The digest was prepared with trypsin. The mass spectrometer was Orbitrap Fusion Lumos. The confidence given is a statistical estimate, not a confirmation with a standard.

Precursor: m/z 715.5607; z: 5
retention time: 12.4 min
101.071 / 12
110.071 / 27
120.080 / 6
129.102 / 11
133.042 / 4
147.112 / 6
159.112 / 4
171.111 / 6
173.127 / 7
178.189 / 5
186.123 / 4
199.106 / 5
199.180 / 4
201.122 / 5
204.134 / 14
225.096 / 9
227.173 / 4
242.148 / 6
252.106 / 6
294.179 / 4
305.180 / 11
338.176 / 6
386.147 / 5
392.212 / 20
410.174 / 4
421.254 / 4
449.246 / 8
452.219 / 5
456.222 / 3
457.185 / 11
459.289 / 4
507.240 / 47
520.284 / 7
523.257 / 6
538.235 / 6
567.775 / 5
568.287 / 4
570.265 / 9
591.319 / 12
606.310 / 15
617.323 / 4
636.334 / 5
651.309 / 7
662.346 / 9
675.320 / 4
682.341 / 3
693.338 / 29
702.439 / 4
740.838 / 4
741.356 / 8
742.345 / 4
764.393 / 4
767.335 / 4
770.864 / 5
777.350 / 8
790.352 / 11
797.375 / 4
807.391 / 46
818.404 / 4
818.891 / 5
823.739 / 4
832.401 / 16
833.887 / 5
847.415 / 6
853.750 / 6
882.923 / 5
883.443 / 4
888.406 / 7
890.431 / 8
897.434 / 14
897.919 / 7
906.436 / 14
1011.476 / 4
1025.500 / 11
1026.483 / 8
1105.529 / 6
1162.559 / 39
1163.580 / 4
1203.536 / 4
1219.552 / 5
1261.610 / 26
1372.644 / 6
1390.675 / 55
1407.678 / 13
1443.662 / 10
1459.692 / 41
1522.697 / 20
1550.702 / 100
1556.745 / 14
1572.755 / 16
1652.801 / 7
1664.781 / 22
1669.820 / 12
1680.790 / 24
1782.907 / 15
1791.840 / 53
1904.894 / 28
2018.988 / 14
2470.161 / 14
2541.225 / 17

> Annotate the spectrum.
y1 +K (147.112); y2 +G (204.134); y3 +T (305.180); y4 +S (392.212); y5 +D (507.240); y6 +V (606.310); y7 +S (693.338); y8 +N (807.391); y9 +V (906.436); y11 +AQ (1105.529); y14 +SHN (1443.662); y15 +L (1556.745); y16 +L (1669.820); y17 +L (1782.907); b2 +TP (199.106); b4 +LH (449.246); b5 +A (520.284); b6 +A (591.319); b7 +A (662.346); b10 +FTD (1025.500); b11 +H (1162.559); b12 +V (1261.610); b13 +E (1390.675); b14 +C(+57.02) (1550.702); b15^2+ +L (832.401); b16 +Q (1791.840); b17 +L (1904.894); b22^3+ (823.739); b23^3+ +A (847.415); y1-H2O (129.102); y2-H2O (186.123); y7-H2O (675.320); y8-NH3 (790.352); y16-NH3 (1652.801); y17-NH3^2+ (883.443); b3-H2O (294.179); b13-H2O (1372.644); a2 (171.111); a4 (421.254); a14 (1522.697); LS-CO internal (173.127); LL-CO internal (199.180); LS internal (201.122); SH internal (225.096); LL internal (227.173); LQ internal (242.148); HN internal (252.106); SHNA internal (410.174); LSHN internal (452.219); immonium Q (101.071); immonium H (110.071); immonium F (120.080); immonium C(cam) (133.042)

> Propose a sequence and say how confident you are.
TPLHAAAFTDHVEC(+57.02)LQLLLSHNAQVNSVDSTGK
Match confidence: 0.99
Lower-ranked matches: none found

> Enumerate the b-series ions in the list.
b2, b4, b5, b6, b7, b10, b11, b12, b13, b14, b15, b16, b17, b22 and b23.

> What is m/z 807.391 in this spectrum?
mz=807.391; ion=y8; description=the last 8 residues (NSVDSTGK), charge 1+

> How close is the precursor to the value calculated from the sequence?
Error in ppm: -0.3 (calculated m/z 715.5609).

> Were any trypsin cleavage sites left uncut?
There are none.